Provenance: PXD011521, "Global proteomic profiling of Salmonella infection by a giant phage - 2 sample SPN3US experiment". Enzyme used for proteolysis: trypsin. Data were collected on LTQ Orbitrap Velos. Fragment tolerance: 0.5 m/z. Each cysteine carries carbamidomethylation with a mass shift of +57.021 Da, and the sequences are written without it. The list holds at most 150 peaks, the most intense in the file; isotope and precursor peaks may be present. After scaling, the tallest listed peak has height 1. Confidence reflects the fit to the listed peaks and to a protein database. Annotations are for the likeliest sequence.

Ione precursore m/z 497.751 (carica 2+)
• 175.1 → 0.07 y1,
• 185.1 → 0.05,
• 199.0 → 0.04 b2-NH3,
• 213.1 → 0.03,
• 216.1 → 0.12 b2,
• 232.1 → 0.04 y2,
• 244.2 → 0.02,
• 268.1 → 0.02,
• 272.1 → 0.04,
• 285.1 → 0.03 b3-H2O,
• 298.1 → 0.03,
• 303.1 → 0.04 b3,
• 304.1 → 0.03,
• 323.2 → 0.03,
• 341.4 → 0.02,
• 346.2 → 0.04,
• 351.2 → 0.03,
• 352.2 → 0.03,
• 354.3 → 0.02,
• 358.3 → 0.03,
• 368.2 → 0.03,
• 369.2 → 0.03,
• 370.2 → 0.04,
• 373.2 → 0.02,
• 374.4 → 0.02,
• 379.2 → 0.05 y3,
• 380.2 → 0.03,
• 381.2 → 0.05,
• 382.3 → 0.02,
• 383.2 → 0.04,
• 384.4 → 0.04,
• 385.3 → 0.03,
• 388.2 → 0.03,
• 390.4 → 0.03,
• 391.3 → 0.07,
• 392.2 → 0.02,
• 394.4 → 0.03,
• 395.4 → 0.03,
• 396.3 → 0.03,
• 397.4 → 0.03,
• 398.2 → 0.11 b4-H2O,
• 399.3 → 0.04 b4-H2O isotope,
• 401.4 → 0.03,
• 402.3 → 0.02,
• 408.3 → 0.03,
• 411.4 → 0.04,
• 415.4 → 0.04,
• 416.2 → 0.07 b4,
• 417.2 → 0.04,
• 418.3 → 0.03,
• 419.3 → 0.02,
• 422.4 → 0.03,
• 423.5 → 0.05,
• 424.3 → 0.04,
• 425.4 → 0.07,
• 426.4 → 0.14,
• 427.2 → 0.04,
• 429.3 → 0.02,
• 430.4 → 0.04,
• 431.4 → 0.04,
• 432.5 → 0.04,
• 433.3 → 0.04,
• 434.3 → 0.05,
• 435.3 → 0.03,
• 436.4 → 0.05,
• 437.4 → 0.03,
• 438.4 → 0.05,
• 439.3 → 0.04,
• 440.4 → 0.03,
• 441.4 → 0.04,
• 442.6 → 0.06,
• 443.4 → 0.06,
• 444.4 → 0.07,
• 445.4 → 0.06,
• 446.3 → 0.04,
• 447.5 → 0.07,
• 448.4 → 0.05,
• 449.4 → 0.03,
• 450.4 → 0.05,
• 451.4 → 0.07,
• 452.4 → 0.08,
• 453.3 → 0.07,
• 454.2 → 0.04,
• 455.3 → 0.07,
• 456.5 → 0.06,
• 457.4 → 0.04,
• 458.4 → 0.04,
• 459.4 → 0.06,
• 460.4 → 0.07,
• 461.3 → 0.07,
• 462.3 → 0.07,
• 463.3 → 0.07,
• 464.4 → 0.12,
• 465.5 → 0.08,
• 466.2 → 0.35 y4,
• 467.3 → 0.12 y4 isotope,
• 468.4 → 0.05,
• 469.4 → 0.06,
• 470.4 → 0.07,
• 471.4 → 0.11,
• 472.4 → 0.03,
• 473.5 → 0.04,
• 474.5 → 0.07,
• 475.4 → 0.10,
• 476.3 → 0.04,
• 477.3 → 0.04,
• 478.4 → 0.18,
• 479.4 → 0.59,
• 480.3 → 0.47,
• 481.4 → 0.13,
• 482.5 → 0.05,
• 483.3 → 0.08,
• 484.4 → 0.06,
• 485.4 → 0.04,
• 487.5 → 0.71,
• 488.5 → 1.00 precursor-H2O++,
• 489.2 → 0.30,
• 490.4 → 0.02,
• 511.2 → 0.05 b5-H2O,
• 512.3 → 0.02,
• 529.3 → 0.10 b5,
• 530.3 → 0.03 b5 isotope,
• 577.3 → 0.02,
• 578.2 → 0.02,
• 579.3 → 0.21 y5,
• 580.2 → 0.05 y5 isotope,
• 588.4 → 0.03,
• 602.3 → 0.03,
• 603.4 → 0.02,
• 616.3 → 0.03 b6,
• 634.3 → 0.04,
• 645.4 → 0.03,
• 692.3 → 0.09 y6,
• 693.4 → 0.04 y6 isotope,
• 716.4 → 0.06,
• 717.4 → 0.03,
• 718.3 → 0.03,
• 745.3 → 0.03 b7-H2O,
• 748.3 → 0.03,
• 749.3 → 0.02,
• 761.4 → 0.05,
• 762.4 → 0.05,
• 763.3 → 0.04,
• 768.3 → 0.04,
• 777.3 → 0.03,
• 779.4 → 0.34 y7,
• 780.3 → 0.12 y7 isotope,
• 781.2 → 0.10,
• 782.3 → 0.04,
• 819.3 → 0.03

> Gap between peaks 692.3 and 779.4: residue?
The gap amounts to 87.1; the matching residue is serine (S) at residue mass 87.0.

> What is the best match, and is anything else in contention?
SQSLISM[Oxidation]GR, confident

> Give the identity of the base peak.
m/z 488.5 is due to precursor-H2O++, that is, the whole peptide after loss of water.

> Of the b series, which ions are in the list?
b2, b3, b4, b5 and b6.